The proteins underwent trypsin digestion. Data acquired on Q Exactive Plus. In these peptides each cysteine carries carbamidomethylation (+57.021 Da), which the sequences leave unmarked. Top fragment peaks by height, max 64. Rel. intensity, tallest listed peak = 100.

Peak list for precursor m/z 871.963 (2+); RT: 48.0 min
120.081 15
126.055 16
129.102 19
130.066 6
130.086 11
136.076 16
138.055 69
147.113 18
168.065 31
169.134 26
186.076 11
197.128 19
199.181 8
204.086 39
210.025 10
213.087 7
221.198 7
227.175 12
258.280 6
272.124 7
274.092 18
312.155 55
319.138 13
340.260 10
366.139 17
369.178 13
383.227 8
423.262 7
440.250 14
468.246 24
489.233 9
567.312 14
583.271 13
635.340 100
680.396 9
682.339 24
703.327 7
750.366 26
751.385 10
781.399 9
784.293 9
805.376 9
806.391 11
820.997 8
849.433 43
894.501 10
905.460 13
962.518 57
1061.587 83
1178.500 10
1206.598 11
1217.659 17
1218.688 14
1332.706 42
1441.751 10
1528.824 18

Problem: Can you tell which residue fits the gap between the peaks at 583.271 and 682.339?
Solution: Between the peaks lies a gap of 99.068, matching valine (V), for which the residue mass is 99.068.

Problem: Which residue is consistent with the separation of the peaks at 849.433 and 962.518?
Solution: The interval measures 113.085 and matches leucine or isoleucine (L/I), residue mass 113.084.

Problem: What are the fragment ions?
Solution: [(147.11, "y1"), (423.26, "y3"), (635.34, "y5"), (750.37, "y6"), (849.43, "y7"), (962.52, "y8"), (1061.59, "y9"), (1332.71, "y12"), (1528.82, "y14"), (312.16, "b3"), (583.27, "b6"), (682.34, "b7"), (129.10, "y1-H2O"), (130.09, "y1-NH3"), (169.13, "int. PV-CO"), (197.13, "int. PV"), (213.09, "int. DP"), (272.12, "int. VDG"), (369.18, "int. PVDG"), (468.25, "int. PVDGV"), (489.23, "int. PDYL"), (567.31, "int. PVDGVV"), (136.08, "imm Y")]

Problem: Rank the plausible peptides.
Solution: VDPVDGVVLVDPDYLK
Assignment confidence: very high

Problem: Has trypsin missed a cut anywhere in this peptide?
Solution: No, none.